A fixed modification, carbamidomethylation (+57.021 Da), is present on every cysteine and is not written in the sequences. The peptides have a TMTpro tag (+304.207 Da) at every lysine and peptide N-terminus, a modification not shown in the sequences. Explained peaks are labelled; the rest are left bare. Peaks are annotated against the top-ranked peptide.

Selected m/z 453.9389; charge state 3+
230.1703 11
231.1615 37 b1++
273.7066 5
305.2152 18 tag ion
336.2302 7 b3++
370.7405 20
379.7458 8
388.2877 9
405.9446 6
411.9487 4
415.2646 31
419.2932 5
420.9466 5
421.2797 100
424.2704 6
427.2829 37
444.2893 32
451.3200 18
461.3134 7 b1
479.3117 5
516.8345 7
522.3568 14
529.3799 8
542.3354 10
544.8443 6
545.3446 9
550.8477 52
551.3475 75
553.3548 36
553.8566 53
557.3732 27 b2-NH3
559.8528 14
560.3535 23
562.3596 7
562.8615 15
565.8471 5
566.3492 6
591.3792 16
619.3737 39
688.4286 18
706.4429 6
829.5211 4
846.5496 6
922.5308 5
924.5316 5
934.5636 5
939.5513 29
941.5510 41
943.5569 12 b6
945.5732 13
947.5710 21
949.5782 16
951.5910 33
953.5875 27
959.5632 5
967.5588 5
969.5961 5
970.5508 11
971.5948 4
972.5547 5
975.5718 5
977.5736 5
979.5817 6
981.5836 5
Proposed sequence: RLPNGTELR (40%); something unlisted (60%)
Measured neutral mass: 1358.795 Da

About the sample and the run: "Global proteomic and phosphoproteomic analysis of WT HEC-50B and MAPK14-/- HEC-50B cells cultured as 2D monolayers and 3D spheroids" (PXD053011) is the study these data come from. The sample material stems from Homo sapiens. enzyme=trypsin. MS instrument: Orbitrap Exploris 480 | fragmentation: HCD.